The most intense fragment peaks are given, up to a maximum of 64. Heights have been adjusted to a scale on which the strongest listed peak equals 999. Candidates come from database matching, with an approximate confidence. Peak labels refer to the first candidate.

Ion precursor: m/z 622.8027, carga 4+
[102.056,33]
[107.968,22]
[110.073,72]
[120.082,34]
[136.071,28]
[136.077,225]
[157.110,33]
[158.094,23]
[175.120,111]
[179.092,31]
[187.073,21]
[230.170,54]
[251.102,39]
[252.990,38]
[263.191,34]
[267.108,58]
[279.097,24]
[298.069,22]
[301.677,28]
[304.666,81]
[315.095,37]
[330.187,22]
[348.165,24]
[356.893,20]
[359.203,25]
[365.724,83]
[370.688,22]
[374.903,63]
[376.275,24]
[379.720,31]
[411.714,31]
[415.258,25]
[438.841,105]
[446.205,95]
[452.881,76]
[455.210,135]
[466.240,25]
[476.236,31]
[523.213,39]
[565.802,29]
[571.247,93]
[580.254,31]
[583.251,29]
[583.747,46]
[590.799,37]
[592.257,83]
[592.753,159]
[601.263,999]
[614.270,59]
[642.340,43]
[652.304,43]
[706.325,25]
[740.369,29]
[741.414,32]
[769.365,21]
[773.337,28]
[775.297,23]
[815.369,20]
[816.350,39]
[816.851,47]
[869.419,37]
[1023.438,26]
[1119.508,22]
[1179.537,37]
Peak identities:
ion	m/z
immonium E	102.056
immonium Y	136.077
y1-H2O	157.110
y1-NH3	158.094
y1	175.120
cleaved tag	230.170
b3++	301.677
y4++	304.666
b4++	330.187
b5++	379.720
y6++	411.714
y7++	476.236
b9++	565.802
b4-NH3	642.340
y5-NH3	706.325
b5-NH3	741.414
b12++	769.365
y13++	816.350
y13++ 13C	816.851
Best match: (+229.16)-RSEGVVSGEDYEEVDRYNR (high, 99%)
Mods: a TMT 6/10/11-plex tag on the N-terminus; Error: -0.5 ppm; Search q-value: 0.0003; Source protein: E3 ubiquitin-protein ligase ZNF598 (Znf598, Q80YR4); Observed mass: 2487.182 Da; Stretches of unproven order: R1-E3, S7-E9, D10-E12, V14-D15, R16-N18

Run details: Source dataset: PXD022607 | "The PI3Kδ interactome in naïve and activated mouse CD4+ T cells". Taxonomy: Mus musculus. Conditions of this sample: material: CD4+ T cell blasts; extract: streptavidin affinity purification; mixed: p110δ-AviTag vs control pull-down, unstimulated vs TCR-stimulated. Cleavage enzyme: trypsin. Spectra were recorded on Q Exactive Plus using HCD fragmentation.